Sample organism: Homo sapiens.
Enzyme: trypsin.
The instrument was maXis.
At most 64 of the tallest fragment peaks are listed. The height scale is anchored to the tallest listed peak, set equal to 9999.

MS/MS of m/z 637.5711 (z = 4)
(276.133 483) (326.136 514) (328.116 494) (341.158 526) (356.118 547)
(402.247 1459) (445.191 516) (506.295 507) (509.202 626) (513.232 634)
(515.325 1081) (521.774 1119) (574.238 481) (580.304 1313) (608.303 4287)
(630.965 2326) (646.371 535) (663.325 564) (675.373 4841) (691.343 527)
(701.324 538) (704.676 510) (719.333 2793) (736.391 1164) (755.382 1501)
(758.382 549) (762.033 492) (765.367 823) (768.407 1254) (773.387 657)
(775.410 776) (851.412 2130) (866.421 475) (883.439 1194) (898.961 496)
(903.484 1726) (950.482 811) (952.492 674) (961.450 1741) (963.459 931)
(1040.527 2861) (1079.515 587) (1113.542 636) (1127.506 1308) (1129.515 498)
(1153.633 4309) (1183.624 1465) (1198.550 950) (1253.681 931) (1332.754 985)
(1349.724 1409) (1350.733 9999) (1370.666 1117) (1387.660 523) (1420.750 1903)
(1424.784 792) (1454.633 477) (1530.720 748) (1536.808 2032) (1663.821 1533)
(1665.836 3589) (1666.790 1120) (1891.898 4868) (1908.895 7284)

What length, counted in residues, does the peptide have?
23 residues in total.

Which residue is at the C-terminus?
R, arginine.

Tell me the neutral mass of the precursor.
Take the m/z, subtract 1.00728, multiply what remains by 4, and you get 2546.255 Da.

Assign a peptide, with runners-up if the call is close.
1. [-17.0265]-QKPDGVFQEDAPVIHQEMIGGLR, very strong

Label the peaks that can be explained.
- y4, 402.247
- y5, 515.325
- b6, 608.303
- y6, 646.371
- y12 2+, 675.373
- b7, 755.382
- y7-NH3, 758.382
- y14 2+, 768.407
- y7, 775.410
- b8-NH3, 866.421
- b8, 883.439
- y8, 903.484
- y9, 1040.527
- b10, 1127.506
- y10, 1153.633
- b11, 1198.550
- y12, 1349.724
- y13, 1420.750